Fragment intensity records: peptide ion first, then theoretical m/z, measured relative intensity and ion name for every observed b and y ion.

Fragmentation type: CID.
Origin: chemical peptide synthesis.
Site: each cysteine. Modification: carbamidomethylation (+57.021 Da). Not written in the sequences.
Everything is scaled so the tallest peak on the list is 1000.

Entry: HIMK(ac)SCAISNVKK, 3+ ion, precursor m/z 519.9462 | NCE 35
- mz 147.1128, int 10, assignment y(1)
- mz 244.6632, int 10, assignment y(4)++
- mz 251.1503, int 200, assignment b(2)
- mz 275.2078, int 60, assignment y(2)
- mz 276.6518, int 150, assignment b(4)++
- mz 288.1792, int 60, assignment y(5)++
- mz 320.1678, int 220, assignment b(5)++
- mz 344.7213, int 150, assignment y(6)++
- mz 374.2762, int 40, assignment y(3)
- mz 380.2398, int 80, assignment y(7)++
- mz 382.1907, int 70, assignment b(3)
- mz 400.1831, int 120, assignment b(6)++
- mz 435.7017, int 160, assignment b(7)++
- mz 460.2551, int 130, assignment y(8)++
- mz 488.3191, int 230, assignment y(4)
- mz 492.2437, int 120, assignment b(8)++
- mz 503.7711, int 120, assignment y(9)++
- mz 535.7597, int 60, assignment b(9)++
- mz 552.2963, int 310, assignment b(4)
- mz 575.3511, int 1000, assignment y(5)
- mz 588.8239, int 100, assignment y(10)++
- mz 639.3283, int 230, assignment b(5)
- mz 642.3154, int 180, assignment b(11)++
- mz 654.3441, int 1000, assignment y(11)++
- mz 688.4352, int 610, assignment y(6)
- mz 706.3629, int 30, assignment b(12)++
- mz 710.8862, int 420, assignment y(12)++
- mz 759.4723, int 370, assignment y(7)
- mz 799.3589, int 140, assignment b(6)
- mz 870.3961, int 430, assignment b(7)
- mz 919.5030, int 60, assignment y(8)
- mz 983.4801, int 50, assignment b(8)
- mz 1006.5350, int 60, assignment y(9)
- mz 1184.5551, int 20, assignment b(10)
- mz 1283.6235, int 50, assignment b(11)

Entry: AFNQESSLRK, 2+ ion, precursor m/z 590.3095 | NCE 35
- mz 219.1128, int 120, assignment b(2)
- mz 303.2139, int 130, assignment y(2)
- mz 333.1557, int 70, assignment b(3)
- mz 416.2980, int 100, assignment y(3)
- mz 424.2352, int 50, assignment y(7)++
- mz 461.2143, int 100, assignment b(4)
- mz 481.2567, int 1000, assignment y(8)++
- mz 503.3300, int 170, assignment y(4)
- mz 517.2567, int 70, assignment b(9)++
- mz 554.7909, int 380, assignment y(9)++
- mz 677.2889, int 30, assignment b(6)
- mz 719.4046, int 670, assignment y(6)
- mz 847.4632, int 370, assignment y(7)
- mz 877.4050, int 20, assignment b(8)
- mz 961.5061, int 320, assignment y(8)
- mz 1033.5061, int 200, assignment b(9)

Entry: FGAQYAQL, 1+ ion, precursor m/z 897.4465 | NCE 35
- mz 276.1343, int 20, assignment b(3)
- mz 404.1928, int 90, assignment b(4)
- mz 494.2609, int 80, assignment y(4)
- mz 567.2562, int 260, assignment b(5)
- mz 622.3195, int 150, assignment y(5)
- mz 638.2933, int 670, assignment b(6)
- mz 693.3566, int 50, assignment y(6)
- mz 750.3781, int 130, assignment y(7)
- mz 766.3519, int 1000, assignment b(7)

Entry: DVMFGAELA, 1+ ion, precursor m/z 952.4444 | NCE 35
- mz 607.3086, int 90, assignment y(6)
- mz 621.2701, int 70, assignment b(6)
- mz 738.3491, int 60, assignment y(7)
- mz 750.3127, int 310, assignment b(7)
- mz 863.3968, int 1000, assignment b(8)

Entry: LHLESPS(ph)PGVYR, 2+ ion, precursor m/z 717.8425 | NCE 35
- mz 251.1503, int 700, assignment b(2)
- mz 338.1823, int 220, assignment y(2)
- mz 339.1845, int 50, assignment b(6)++
- mz 364.2343, int 490, assignment b(3)
- mz 379.6653, int 10, assignment y(6)++
- mz 422.6837, int 10, assignment b(7)++
- mz 428.1917, int 20, assignment y(7)++
- mz 437.2507, int 40, assignment y(3)
- mz 471.7077, int 40, assignment y(8)++
- mz 493.2769, int 380, assignment b(4)
- mz 494.2722, int 110, assignment y(4)
- mz 536.2289, int 20, assignment y(9)++
- mz 549.2550, int 20, assignment b(10)++
- mz 580.3090, int 500, assignment b(5)
- mz 591.3250, int 1000, assignment y(5)
- mz 592.7710, int 280, assignment y(10)++
- mz 630.7867, int 50, assignment b(11)++
- mz 661.3005, int 470, assignment y(11)++
- mz 677.3617, int 150, assignment b(6)
- mz 758.3233, int 250, assignment y(6)
- mz 844.3600, int 320, assignment b(7)
- mz 855.3760, int 630, assignment y(7)
- mz 941.4128, int 10, assignment b(8)
- mz 942.4081, int 310, assignment y(8)
- mz 998.4343, int 20, assignment b(9)
- mz 1071.4507, int 170, assignment y(9)
- mz 1097.5027, int 160, assignment b(10)
- mz 1184.5348, int 710, assignment y(10)
- mz 1260.5660, int 70, assignment b(11)

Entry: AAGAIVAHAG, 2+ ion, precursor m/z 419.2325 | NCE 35
- mz 143.0815, int 120, assignment b(2)
- mz 147.0764, int 30, assignment y(2)
- mz 200.1030, int 130, assignment b(3)
- mz 271.1401, int 440, assignment b(4)
- mz 284.1353, int 130, assignment y(3)
- mz 346.1979, int 40, assignment b(8)++
- mz 348.1954, int 90, assignment y(8)++
- mz 355.1725, int 370, assignment y(4)
- mz 381.7165, int 90, assignment b(9)++
- mz 384.2242, int 680, assignment b(5)
- mz 454.2408, int 1000, assignment y(5)
- mz 483.2926, int 300, assignment b(6)
- mz 554.3297, int 90, assignment b(7)
- mz 567.3250, int 900, assignment y(6)
- mz 638.3621, int 70, assignment y(7)
- mz 691.3886, int 120, assignment b(8)
- mz 695.3835, int 650, assignment y(8)
- mz 766.4206, int 20, assignment y(9)

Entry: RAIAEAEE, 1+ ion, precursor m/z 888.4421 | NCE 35
- mz 341.2296, int 20, assignment b(3)
- mz 412.2667, int 80, assignment b(4)
- mz 541.3093, int 610, assignment b(5)
- mz 612.3464, int 160, assignment b(6)
- mz 661.3039, int 20, assignment y(6)
- mz 732.3410, int 20, assignment y(7)
- mz 741.3890, int 1000, assignment b(7)

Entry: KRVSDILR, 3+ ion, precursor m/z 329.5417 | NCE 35
- mz 175.1190, int 91, assignment y(1)
- mz 201.1472, int 91, assignment y(3)++
- mz 285.2033, int 1000, assignment b(2)
- mz 288.2030, int 727, assignment y(2)
- mz 293.6690, int 273, assignment b(5)++
- mz 401.2871, int 364, assignment y(3)
- mz 429.7614, int 273, assignment y(7)++

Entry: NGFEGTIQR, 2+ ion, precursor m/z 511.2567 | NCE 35
- mz 172.0717, int 50, assignment b(2)
- mz 175.1190, int 70, assignment y(1)
- mz 303.1775, int 160, assignment y(2)
- mz 319.1401, int 690, assignment b(3)
- mz 352.1903, int 20, assignment y(6)++
- mz 416.2616, int 210, assignment y(3)
- mz 425.7245, int 160, assignment y(7)++
- mz 448.1827, int 270, assignment b(4)
- mz 454.2352, int 60, assignment y(8)++
- mz 517.3093, int 100, assignment y(4)
- mz 574.3307, int 820, assignment y(5)
- mz 606.2518, int 20, assignment b(6)
- mz 703.3734, int 1000, assignment y(6)
- mz 719.3359, int 20, assignment b(7)
- mz 847.3945, int 50, assignment b(8)
- mz 850.4418, int 130, assignment y(7)
- mz 907.4632, int 20, assignment y(8)

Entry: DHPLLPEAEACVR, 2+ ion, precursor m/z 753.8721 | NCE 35
- mz 253.0931, int 150, assignment b(2)
- mz 350.1459, int 20, assignment b(3)
- mz 401.7083, int 10, assignment b(7)++
- mz 434.2180, int 10, assignment y(3)
- mz 463.2299, int 110, assignment b(4)
- mz 466.2187, int 20, assignment y(8)++
- mz 505.2551, int 30, assignment y(4)
- mz 522.7607, int 20, assignment y(9)++
- mz 576.3140, int 410, assignment b(5)
- mz 627.8292, int 300, assignment y(11)++
- mz 634.2977, int 20, assignment y(5)
- mz 666.8163, int 20, assignment b(12)++
- mz 673.3668, int 20, assignment b(6)
- mz 696.3586, int 200, assignment y(12)++
- mz 705.3348, int 50, assignment y(6)
- mz 802.4094, int 10, assignment b(7)
- mz 834.3774, int 20, assignment y(7)
- mz 873.4465, int 10, assignment b(8)
- mz 931.4302, int 1000, assignment y(8)
- mz 1002.4891, int 20, assignment b(9)
- mz 1044.5143, int 150, assignment y(9)
- mz 1073.5262, int 20, assignment b(10)
- mz 1157.5983, int 40, assignment y(10)
- mz 1254.6511, int 570, assignment y(11)
- mz 1332.6252, int 20, assignment b(12)

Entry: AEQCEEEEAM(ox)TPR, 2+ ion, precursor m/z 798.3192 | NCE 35
- mz 272.1717, int 420, assignment y(2)
- mz 329.1456, int 170, assignment b(3)
- mz 373.2194, int 710, assignment y(3)
- mz 489.1762, int 110, assignment b(4)
- mz 520.2548, int 530, assignment y(4)
- mz 591.2919, int 910, assignment y(5)
- mz 618.2188, int 210, assignment b(5)
- mz 634.2501, int 40, assignment y(10)++
- mz 698.2794, int 1000, assignment y(11)++
- mz 720.3345, int 650, assignment y(6)
- mz 747.2614, int 300, assignment b(6)
- mz 762.8007, int 30, assignment y(12)++
- mz 849.3771, int 650, assignment y(7)
- mz 876.3040, int 320, assignment b(7)
- mz 978.4197, int 630, assignment y(8)
- mz 1005.3466, int 520, assignment b(8)
- mz 1076.3837, int 440, assignment b(9)
- mz 1107.4623, int 360, assignment y(9)
- mz 1223.4191, int 780, assignment b(10)
- mz 1267.4929, int 430, assignment y(10)
- mz 1324.4668, int 530, assignment b(11)
- mz 1395.5515, int 30, assignment y(11)
- mz 1421.5195, int 10, assignment b(12)

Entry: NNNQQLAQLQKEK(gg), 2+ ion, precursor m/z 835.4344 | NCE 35
- mz 261.1557, int 160, assignment y(1)
- mz 343.1360, int 20, assignment b(3)
- mz 390.1983, int 110, assignment y(2)
- mz 444.2509, int 30, assignment y(6)++
- mz 471.1946, int 70, assignment b(4)
- mz 518.2933, int 700, assignment y(3)
- mz 536.3115, int 20, assignment y(8)++
- mz 599.2532, int 150, assignment b(5)
- mz 640.8389, int 50, assignment b(11)++
- mz 646.3519, int 370, assignment y(4)
- mz 664.3701, int 90, assignment y(10)++
- mz 705.3602, int 50, assignment b(12)++
- mz 712.3373, int 310, assignment b(6)
- mz 721.3915, int 390, assignment y(11)++
- mz 759.4359, int 800, assignment y(5)
- mz 778.4130, int 1000, assignment y(12)++
- mz 783.3744, int 140, assignment b(7)
- mz 887.4945, int 430, assignment y(6)
- mz 911.4330, int 160, assignment b(8)
- mz 958.5316, int 810, assignment y(7)
- mz 1024.5171, int 280, assignment b(9)
- mz 1071.6157, int 350, assignment y(8)
- mz 1152.5756, int 240, assignment b(10)
- mz 1199.6743, int 170, assignment y(9)
- mz 1280.6705, int 180, assignment b(11)
- mz 1327.7328, int 60, assignment y(10)
- mz 1409.7131, int 530, assignment b(12)
- mz 1441.7758, int 50, assignment y(11)

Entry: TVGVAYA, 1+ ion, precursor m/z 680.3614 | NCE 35
- mz 201.1234, int 30, assignment b(2)
- mz 253.1183, int 60, assignment y(2)
- mz 258.1448, int 75, assignment b(3)
- mz 324.1554, int 45, assignment y(3)
- mz 357.2133, int 179, assignment b(4)
- mz 423.2238, int 30, assignment y(4)
- mz 428.2504, int 612, assignment b(5)
- mz 480.2453, int 224, assignment y(5)
- mz 591.3137, int 1000, assignment b(6)

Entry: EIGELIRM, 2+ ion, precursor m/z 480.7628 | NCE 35
- mz 150.0583, int 60, assignment y(1)
- mz 243.1339, int 100, assignment b(2)
- mz 300.1554, int 130, assignment b(3)
- mz 306.1594, int 1000, assignment y(2)
- mz 331.1887, int 20, assignment y(5)++
- mz 359.6995, int 110, assignment y(6)++
- mz 406.2372, int 80, assignment b(7)++
- mz 416.2415, int 30, assignment y(7)++
- mz 419.2435, int 560, assignment y(3)
- mz 429.1980, int 40, assignment b(4)
- mz 532.3276, int 910, assignment y(4)
- mz 542.2820, int 30, assignment b(5)
- mz 655.3661, int 50, assignment b(6)
- mz 661.3702, int 30, assignment y(5)
- mz 718.3916, int 400, assignment y(6)
- mz 811.4672, int 70, assignment b(7)